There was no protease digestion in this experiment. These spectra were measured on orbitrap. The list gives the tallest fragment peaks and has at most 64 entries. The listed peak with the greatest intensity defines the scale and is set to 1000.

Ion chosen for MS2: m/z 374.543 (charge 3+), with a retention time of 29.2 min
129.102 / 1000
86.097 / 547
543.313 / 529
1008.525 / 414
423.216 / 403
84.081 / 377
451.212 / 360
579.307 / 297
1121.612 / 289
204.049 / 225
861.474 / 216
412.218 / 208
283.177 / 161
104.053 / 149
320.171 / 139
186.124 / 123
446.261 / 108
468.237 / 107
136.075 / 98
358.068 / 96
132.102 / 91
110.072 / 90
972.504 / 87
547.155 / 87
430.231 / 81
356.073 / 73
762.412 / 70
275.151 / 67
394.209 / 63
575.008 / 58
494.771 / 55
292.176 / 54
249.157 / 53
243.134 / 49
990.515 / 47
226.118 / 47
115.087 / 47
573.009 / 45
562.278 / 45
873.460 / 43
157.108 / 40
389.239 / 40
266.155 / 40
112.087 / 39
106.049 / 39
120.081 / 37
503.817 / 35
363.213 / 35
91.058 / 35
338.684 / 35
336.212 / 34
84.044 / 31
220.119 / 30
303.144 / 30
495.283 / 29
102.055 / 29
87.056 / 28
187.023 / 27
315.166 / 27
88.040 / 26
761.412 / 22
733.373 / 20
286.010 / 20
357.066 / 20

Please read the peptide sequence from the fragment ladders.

From precursor m/z 374.543 and charge 3+, the neutral mass comes to 1120.607 Da.

From the C-terminus, the y series, with water plus one proton (19.018) as its origin:
y1 132.102: +113.084 = L/I
y3 389.239: +257.137 = tentatively E + K, or R + T, order unknown
y4 446.261: +57.022 = G
y5 543.313: +97.052 = P
MH+ minus the last y ion: 578.30 = an unassigned stretch

Reading the b ions from the N-terminus, with a proton (1.007) as the start:
b2 320.171: +319.164 = tentatively R + Y, order unknown
b3 451.212: +131.041 = M
b4 579.307: +128.095 = K
b(n) 861.474: +282.167 = an unassigned stretch
b(n) 990.515: +129.041 = E
The whole peptide (MH+ - H2O) lies 113.09 above the last b ion, matching L/I

Between the cleavages of b 861.474 and y 389.239, by the precursor mass: 128.09 = K

The steps fix {319.164}MKPGKEL, where a mass stands for residues that they leave open. L is written for L/I.

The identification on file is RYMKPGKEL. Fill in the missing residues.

RY weighs 319.164, for the gap of 319.164.
Calculated mass 1120.606 Da; observed 1120.607 Da.

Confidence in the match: 99%
What each peak is:
imm. L/I	86.097
y5+	543.313
a3+	423.216
imm. K-NH3	84.081
b3+	451.212
b4+	579.307
precursor+	1121.612
b7+	861.474
int PGKE	412.218
int KPG	283.177
imm. M	104.053
b2+	320.171
int GK	186.124
y4+	446.261
imm. Y	136.075
y1+	132.102
b8-H2O+	972.504
a2+	292.176
y2-H2O+	243.134
b8+	990.515
b4-NH3+	562.278
y3+	389.239
imm. R-NH3	112.087
b5++	338.684
imm. E-H2O	84.044
b2-NH3+	303.144
imm. E	102.055
int GKE	315.166